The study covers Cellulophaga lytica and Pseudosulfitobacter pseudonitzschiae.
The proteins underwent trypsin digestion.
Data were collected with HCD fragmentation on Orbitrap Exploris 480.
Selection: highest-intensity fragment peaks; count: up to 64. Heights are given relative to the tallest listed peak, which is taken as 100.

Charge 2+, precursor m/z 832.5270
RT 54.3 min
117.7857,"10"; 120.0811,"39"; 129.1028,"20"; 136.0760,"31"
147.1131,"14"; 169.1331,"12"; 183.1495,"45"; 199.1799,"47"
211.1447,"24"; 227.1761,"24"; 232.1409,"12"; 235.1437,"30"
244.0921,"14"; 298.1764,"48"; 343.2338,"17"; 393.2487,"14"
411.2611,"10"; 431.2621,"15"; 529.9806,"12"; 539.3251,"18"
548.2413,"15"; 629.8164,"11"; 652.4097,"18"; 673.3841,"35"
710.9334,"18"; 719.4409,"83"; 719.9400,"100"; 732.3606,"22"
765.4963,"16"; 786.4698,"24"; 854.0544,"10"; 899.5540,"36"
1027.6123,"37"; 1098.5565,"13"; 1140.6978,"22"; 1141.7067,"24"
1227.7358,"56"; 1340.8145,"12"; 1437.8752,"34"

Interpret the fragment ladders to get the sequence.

Precursor neutral mass is 1663.039 Da (m/z 832.5270, charge state 2+).

y-ion series, C-terminus onward, starting at 19.018 (water plus a proton):
y1 147.1131: +128.0953 = K
y 431.2621: +284.1490 = possibly Q + R (order not shown)
y 673.3841: +242.1220 = possibly E + L/I, or K + N (order not shown)
y 786.4698: +113.0857 = L/I
y 899.5540: +113.0842 = L/I
y 1027.6123: +128.0583 = Q
y 1140.6978: +113.0855 = L/I
y 1227.7358: +87.0380 = S
y 1340.8145: +113.0787 = L/I
y 1437.8752: +97.0607 = P
Remainder from the last y ion to MH+: 226.17 = possibly L/I + L/I

b series, N-terminal residue first, counted from a proton (1.007):
b2 227.1761: +226.1688 = possibly L/I + L/I
b 765.4963: +538.3202 = residues not identified by this step

Putting the steps together: [226.1688 Da]PLSLQLL[242.1220 Da][284.1490 Da]K. This is not a full sequence. L stands for leucine or isoleucine, which have the same mass.

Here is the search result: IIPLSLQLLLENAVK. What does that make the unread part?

226.1688: II, 226.168 by calculation
242.1220: LE, 242.127 by calculation
284.1490: NAV, 284.148 by calculation
Whole peptide: calculated 1663.028 Da, measured 1663.039.

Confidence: 99%
Ions assigned: 719.9400 y13 2+ isotope | 719.4409 y13 2+ | 1227.7358 y11 | 298.1764 PLS internal | 199.1799 a2 | 183.1495 IP-CO internal | 1027.6123 y9 | 899.5540 y8 | 673.3841 y6 | 1437.8752 y13 | 211.1447 IP internal | 1141.7067 y10 isotope | 786.4698 y7 | 227.1761 b2 | 1140.6978 y10 | 129.1028 y1-H2O | 710.9334 y13-NH3 2+ | 765.4963 b7 | 431.2621 y4 | 147.1131 y1 | 244.0921 EN internal | 1340.8145 y12 | 411.2611 IPLS internal